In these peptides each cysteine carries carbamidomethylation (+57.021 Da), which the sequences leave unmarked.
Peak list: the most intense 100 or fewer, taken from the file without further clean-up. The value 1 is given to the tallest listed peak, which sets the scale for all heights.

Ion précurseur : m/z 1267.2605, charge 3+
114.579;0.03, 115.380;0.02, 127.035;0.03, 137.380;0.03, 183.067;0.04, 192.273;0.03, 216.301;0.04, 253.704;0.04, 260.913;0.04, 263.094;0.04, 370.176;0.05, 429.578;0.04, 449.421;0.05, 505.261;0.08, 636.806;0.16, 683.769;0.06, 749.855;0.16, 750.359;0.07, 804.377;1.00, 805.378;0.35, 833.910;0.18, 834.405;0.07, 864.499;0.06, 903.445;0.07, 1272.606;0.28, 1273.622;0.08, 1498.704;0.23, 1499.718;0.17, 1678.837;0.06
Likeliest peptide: SNQSSIADASPIKQENSSNSSPAPEPNSAVPSDGTEAK with an M+1 precursor
How sure: weak, 55%
Other contenders: anything else [weak, 45%]
Assigned peaks: 505.261 -> y5, 636.806 -> y13++, 749.855 -> y15++, 750.359 -> y15++ isotope, 804.377 -> y8, 805.378 -> y8 isotope, 833.910 -> y17++, 834.405 -> y17++ isotope, 903.445 -> y9, 1272.606 -> y13, 1498.704 -> y15, 1499.718 -> y15 isotope

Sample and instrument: Derived from Homo sapiens. Fragmentation by HCD.